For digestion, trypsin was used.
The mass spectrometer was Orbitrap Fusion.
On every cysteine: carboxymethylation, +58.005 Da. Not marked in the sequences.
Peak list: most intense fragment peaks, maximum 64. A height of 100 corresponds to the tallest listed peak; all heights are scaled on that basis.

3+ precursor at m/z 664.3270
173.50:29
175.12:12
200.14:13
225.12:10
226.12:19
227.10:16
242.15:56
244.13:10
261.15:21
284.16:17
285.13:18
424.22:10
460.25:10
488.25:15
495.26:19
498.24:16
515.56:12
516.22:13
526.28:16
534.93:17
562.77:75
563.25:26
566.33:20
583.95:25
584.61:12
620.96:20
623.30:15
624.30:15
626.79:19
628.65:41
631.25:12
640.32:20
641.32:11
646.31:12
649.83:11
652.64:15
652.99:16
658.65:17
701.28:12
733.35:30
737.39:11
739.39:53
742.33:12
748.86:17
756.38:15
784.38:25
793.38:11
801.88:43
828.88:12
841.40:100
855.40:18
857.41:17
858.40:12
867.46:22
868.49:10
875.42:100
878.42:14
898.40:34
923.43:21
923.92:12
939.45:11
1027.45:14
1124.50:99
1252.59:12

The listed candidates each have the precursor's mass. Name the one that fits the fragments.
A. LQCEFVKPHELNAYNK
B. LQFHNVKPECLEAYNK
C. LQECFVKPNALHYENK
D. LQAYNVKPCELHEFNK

B; LQFHNVKPECLEAYNK. The number of matched b and y ions is 8 for A, 20 for B, 4 for C and 4 for D.

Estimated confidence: near certain
Interpreted peaks: 261.15 -> y2 | 424.22 -> y3 | 495.26 -> y4 | 624.30 -> y5 | 737.39 -> y6 | 898.40 -> y7 | 1027.45 -> y8 | 1124.50 -> y9 | 1252.59 -> y10 | 626.79 -> y10++ | 733.35 -> y12++ | 801.88 -> y13++ | 534.93 -> y13+++ | 875.42 -> y14++ | 583.95 -> y14+++ | 939.45 -> y15++ | 242.15 -> b2 | 526.28 -> b4 | 640.32 -> b5 | 739.39 -> b6 | 748.86 -> b12++ | 784.38 -> b13++ | 244.13 -> y2-NH3 | 793.38 -> y13-NH3++ | 225.12 -> b2-NH3 | 623.30 -> b5-NH3 | 857.41 -> b14-NH3++ | 658.65 -> parent-NH3+++ | 227.10 -> PE internal | 285.13 -> FH internal | 701.28 -> PECLEA internal